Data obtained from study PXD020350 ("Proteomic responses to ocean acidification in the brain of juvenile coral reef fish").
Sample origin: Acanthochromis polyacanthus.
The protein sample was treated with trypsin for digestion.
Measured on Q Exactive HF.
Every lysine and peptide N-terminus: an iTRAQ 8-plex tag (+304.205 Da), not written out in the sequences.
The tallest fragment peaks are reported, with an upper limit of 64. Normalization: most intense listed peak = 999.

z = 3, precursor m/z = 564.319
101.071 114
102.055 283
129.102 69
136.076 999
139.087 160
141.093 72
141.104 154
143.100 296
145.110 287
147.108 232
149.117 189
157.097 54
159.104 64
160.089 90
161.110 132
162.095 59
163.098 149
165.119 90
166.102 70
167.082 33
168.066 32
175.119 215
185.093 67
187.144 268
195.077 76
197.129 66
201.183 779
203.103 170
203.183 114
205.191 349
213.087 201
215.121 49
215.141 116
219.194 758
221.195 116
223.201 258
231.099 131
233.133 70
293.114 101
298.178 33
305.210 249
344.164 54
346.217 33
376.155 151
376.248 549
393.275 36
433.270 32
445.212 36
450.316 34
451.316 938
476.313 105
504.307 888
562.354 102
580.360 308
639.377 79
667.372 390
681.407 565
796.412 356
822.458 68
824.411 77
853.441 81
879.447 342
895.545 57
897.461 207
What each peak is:
- y1, 451.316
- y2, 580.360
- y3, 681.407
- y5, 895.545
- b1, 376.248
- b2, 504.307
- b3, 667.372
- b4, 796.412
- b5, 897.461
- y2-18, 562.354
- b5-18, 879.447
- a2, 476.313
- a3, 639.377
- int. TI-28, 187.144
- int. TI-18, 197.129
- int. ET-28, 203.103
- int. ET-18, 213.087
- int. TI, 215.141
- int. ET, 231.099
- int. YE, 293.114
- imm(Q), 101.071
- imm(E), 102.055
- imm(Y), 136.076
- intact tag, 305.210
Proposed peptides:
- AQYETITEK: 99%
Modified residues: only the fixed ones | Molecular formula: C61[13C]14H123N17[15N]2O24 | Share of listed intensity explained: 57% | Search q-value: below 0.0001 | Species: Acanthochromis polyacanthus | Measured neutral mass: 1689.935 Da | Order taken from the database: none